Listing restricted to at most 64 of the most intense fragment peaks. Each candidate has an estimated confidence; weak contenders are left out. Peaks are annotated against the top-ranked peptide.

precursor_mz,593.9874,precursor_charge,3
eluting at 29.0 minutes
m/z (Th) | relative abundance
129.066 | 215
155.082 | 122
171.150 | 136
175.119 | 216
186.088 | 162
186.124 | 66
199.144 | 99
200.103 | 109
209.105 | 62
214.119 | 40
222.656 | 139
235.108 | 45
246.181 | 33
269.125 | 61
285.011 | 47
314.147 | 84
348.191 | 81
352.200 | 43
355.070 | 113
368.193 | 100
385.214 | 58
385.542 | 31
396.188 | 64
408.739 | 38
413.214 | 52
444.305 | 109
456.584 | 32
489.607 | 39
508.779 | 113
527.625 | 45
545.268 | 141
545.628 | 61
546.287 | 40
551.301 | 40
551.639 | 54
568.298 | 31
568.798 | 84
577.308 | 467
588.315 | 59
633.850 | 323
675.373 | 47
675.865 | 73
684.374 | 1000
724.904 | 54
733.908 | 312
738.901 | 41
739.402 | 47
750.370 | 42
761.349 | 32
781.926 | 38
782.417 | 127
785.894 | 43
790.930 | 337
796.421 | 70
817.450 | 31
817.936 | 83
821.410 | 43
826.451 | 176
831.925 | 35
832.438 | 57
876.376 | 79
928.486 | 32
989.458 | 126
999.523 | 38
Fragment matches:
y1	175.119
y3	444.305
y3++	222.656
y7++	408.739
y9++	508.779
y10++	577.308
y11++	633.850
y12++	684.374
y13++	733.908
y14++	790.930
y14+++	527.625
y15++	826.451
y15+++	551.301
b2	129.066
b3	200.103
b4	314.147
b5	413.214
y8-NH3	928.486
y9-NH3	999.523
y10-H2O++	568.298
y10-NH3++	568.798
y12-H2O++	675.373
y12-NH3++	675.865
y13-H2O++	724.904
y14-H2O++	781.926
y14-NH3++	782.417
y15-H2O++	817.450
y15-NH3++	817.936
b5-NH3	396.188
precursor-NH3+++	588.315
int(AN)	186.088
int(NV-CO)	186.124
int(HA)	209.105
int(NV)	214.119
int(TIH)	352.200
y15+++ isotope	551.639
Top hit: GAANVTIHAEAVSDLRR
Est. probability: 0.99
Calculated mass: 1778.9387 Da
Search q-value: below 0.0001
Protein match: Ribulose-phosphate 3-epimerase (rpe, Q0RF91)
Taxon: Frankia alni
Another precursor seems to contribute: VVLDTDPDSAR, charge 2, m/z 594.30; its peaks: b2 199.144, y5 545.268, y7 761.349, y8 876.376, y9 989.458

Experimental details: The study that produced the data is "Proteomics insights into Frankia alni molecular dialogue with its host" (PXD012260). This one is from Frankia alni ACN14a. Sample details: strain: ACN14a. Proteolytic enzyme: trypsin. Measurements were performed with Q Exactive as the instrument.